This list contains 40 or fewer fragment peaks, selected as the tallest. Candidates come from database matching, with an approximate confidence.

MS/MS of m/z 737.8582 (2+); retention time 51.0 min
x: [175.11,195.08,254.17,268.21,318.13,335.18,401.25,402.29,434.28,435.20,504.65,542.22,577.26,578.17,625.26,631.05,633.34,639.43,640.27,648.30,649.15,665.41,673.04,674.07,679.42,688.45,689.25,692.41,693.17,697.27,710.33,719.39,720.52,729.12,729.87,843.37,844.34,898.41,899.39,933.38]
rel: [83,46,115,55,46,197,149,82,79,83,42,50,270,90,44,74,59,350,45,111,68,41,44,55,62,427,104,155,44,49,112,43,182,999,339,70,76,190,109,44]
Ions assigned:
175.11 y1 +R
335.18 y2 +C(+57.02)
577.26 y4 +LE
692.41 y5 +D
933.38 y7 +QI
674.07 y10^2 +RQE
542.22 b4
898.41 b7 +QID
318.13 y2-NH3
268.21 b2-NH3
729.12 prec-H2O^2
578.17 y4 13C
899.39 b7 13C
Peptide: QRQEQIDLEC(+57.02)R - 0.99
Molecular formula: C58H99N21O22S | Monoisotopic mass: 1473.6994 Da | Share of listed intensity explained: 44% | Neutral mass: 1473.702 Da | Residues whose order the peaks leave open: R2-E4, Q5-I6, L8-E9

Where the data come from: Proteins were digested with trypsin. Peptide fragmentation: HCD. Fragment masses are of low resolution, good to about 0.5 m/z.